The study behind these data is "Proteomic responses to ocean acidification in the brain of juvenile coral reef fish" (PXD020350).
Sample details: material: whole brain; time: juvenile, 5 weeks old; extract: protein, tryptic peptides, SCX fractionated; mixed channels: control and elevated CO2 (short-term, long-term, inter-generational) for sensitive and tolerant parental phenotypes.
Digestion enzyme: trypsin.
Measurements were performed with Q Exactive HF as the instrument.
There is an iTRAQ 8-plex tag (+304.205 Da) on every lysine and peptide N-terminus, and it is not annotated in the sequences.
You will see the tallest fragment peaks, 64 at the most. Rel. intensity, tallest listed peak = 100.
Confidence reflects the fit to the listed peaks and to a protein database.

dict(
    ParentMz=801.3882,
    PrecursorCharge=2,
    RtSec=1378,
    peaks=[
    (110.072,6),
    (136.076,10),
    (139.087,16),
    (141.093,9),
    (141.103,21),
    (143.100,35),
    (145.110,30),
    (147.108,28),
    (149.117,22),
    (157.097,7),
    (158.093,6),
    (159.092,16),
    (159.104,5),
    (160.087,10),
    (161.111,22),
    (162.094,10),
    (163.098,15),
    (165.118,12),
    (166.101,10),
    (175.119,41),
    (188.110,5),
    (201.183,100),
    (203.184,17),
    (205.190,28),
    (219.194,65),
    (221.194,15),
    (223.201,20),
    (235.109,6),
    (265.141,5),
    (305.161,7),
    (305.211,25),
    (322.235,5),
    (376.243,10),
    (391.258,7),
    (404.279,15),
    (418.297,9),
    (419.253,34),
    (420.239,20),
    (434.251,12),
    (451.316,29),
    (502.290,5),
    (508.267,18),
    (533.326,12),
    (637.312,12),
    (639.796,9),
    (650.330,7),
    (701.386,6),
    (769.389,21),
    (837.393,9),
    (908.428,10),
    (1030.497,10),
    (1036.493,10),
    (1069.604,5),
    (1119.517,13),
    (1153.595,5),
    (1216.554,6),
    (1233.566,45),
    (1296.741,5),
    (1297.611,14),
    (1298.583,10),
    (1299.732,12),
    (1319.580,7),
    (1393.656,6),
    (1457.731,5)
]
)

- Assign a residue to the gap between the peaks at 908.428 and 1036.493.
  Gap 128.065: glutamine (Q), residue mass 128.059.

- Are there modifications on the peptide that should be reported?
  Yes (oxidation on M2).

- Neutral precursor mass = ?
  1600.762 Da, from (m/z − 1.00728) × 2.

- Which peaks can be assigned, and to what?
  - 175.12: y(1) +R
- 508.27: y(3) +WF
- 637.31: y(4) +E
- 837.39: y(6) +AE
- 908.43: y(7) +A
- 1036.49: y(8) +Q
- 419.25: b(1) +N
- 158.09: y(1)-NH3
- 305.16: y(2)-NH3
- 1119.52: y(9)-CH4SO
- 701.39: b(4)-CH4SO
- 391.26: a(1)
- 769.39: prec-CH4SO++
- 159.09: W immonium
- 305.21: whole tag

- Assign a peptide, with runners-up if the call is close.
  NM(+15.99)QAAEEWFR (very high, 99%)

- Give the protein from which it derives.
  Neurofilament light chain (A0A3Q1F9E6), residues 271 to 280; it is shared, with other genes numbering 1.

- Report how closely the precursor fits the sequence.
  theoretical_mz=801.3878; error=+0.5 ppm.